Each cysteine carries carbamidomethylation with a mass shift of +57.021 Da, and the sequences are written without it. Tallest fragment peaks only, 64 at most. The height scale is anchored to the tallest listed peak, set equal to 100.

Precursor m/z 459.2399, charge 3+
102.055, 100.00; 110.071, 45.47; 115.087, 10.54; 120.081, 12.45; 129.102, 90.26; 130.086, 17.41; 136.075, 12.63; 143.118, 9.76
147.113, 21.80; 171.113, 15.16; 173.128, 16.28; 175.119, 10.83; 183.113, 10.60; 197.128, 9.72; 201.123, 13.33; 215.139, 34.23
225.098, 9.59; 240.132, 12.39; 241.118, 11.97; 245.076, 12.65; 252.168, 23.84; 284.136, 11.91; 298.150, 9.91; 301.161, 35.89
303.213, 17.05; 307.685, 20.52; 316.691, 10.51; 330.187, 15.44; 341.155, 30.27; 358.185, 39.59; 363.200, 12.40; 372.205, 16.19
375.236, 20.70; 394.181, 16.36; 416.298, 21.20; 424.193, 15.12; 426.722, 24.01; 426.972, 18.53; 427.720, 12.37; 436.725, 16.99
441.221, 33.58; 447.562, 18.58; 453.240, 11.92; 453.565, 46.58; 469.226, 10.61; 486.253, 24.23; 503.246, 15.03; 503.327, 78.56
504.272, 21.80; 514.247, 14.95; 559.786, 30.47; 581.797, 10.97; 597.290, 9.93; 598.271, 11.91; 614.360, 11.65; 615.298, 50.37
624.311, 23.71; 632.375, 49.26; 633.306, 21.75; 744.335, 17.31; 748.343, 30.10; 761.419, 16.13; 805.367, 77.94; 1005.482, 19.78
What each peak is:
- y1, 147.113
- y2, 303.213
- y3, 416.298
- y4, 503.327
- y4^2, 252.168
- y5, 632.375
- y5^2, 316.691
- y6, 761.419
- y8, 1005.482
- y8^2, 503.246
- y9^2, 559.786
- y10^2, 624.311
- b4, 486.253
- b5, 615.298
- b6, 744.335
- y1-H2O, 129.102
- y1-NH3, 130.086
- y5-H2O, 614.360
- y5-H2O^2, 307.685
- y6-H2O^2, 372.205
- y7-H2O^2, 436.725
- b2-H2O, 240.132
- b2-NH3, 241.118
- b4-NH3, 469.226
- b5-H2O, 597.290
- b5-NH3, 598.271
- precursor-H2O^3, 453.240
- precursor-NH3^3, 453.565
- SI-CO internal, 173.128
- SI-H2O internal, 183.113
- SI internal, 201.123
- DE internal, 245.076
- imm. E, 102.055
Putative peptide: KELDEEESIRK
Estimated confidence: 0.99
Could also be: none in contention
Modifications: none | Molecular formula: C57H98N16O23 | Theoretical neutral mass: 1374.6991 Da | Precursor error: -0.9 ppm | Share of listed intensity explained: 56% | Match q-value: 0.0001 | Source protein: KIF-binding protein (KIFBP, Q96EK5) | Residues: 350-360 | Organism: Homo sapiens | Stretches of unproven order: none

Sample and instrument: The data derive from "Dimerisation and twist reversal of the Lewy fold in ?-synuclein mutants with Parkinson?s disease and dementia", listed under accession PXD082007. Sample from Homo sapiens. Experimental condition: material: brain; extract: sarkosyl-insoluble fraction; method: label-free LC-MS/MS, Q Exactive Plus. Digestion enzyme: trypsin. Ions fragmented via HCD.